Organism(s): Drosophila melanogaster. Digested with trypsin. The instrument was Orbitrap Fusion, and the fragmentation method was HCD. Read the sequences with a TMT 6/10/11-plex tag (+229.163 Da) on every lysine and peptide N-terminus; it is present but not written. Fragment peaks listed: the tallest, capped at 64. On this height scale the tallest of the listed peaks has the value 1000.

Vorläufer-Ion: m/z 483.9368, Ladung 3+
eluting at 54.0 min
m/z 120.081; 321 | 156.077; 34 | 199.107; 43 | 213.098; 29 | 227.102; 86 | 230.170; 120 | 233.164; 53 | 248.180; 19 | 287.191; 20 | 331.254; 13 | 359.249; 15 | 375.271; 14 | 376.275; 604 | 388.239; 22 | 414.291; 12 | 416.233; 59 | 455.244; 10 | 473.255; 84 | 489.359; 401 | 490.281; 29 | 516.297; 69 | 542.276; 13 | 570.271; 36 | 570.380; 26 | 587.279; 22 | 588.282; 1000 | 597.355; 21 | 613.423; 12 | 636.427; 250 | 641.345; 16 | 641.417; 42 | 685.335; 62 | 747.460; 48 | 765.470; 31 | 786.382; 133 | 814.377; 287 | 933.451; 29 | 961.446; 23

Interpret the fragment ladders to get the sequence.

The precursor sits at m/z 483.9368 with charge 3+, so the neutral mass is 1448.789 Da.

y ions in order from the C-terminus, measured from water plus a proton (19.018):
y1 376.275: +357.257 = K(+229.16)
y2 489.359: +113.084 = L/I
y3 636.427: +147.068 = F
y4 765.470: +129.043 = E
From the final y ion to the whole peptide (MH+): 684.33 = an unread stretch

b series (read from the N-terminus; start 1.007, a proton):
b1 287.191: +286.184 = G with the terminal +229.16
b2 416.233: +129.042 = E
b3 473.255: +57.022 = G
b4 588.282: +115.027 = D
b5 685.335: +97.053 = P
b6 814.377: +129.042 = E
b7 961.446: +147.069 = F
Last b ion to whole peptide (MH+, less water): 470.34 = a gap that may be K(+229.16) + L/I (this step gives no order)

The peptide matched here is GEGDPEFIK; its mass is calculated as 1448.792 Da. Telling L from I takes more than these masses.

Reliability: confident, 99%
Peak labels: imm. F 120.081, int(PE-CO) 199.107, int(PE) 227.102, intact tag 230.170, b1 287.191, y1-NH3 359.249, y1 376.275, a2 388.239, b2 416.233, b3-H2O 455.244, b3 473.255, y2 489.359, b4-H2O 570.271, b4 588.282, y3 636.427, b5 685.335, y4-H2O 747.460, y4 765.470, a6 786.382, b6 814.377, a7 933.451, b7 961.446